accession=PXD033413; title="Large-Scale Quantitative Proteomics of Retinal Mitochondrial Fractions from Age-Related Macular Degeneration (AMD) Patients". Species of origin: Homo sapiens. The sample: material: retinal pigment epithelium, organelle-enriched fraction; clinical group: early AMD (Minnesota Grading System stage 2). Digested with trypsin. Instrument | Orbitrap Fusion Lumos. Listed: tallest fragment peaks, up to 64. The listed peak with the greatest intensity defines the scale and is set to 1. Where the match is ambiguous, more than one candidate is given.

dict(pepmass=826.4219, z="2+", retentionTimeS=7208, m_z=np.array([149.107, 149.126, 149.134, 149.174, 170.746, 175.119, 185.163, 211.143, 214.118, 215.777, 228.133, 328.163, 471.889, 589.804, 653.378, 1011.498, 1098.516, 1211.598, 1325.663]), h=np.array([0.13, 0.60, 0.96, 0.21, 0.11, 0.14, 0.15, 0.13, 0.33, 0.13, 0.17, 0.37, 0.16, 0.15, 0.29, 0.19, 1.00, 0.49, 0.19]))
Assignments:
ion	m/z
y1	175.119
b2	214.118
int(NL)	228.133
b3	328.163
y5	653.378
y8	1011.498
y9	1098.516
y10	1211.598
First choice: VNNLISDQDFFALR (prob. 99%)
Modifications: none
Molecular formula: C74H114N20O23
Theoretical neutral mass: 1650.8366 Da
Backbone bonds with an ion: 7 of 13
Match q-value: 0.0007
Source protein: LysM and putative peptidoglycan-binding domain-containing protein 3 (LYSMD3, Q7Z3D4)
Position in protein: 92-105
Measured neutral mass: 1650.829 Da
Residues whose order the peaks leave open: V1-N2, D7-D9, F10-L13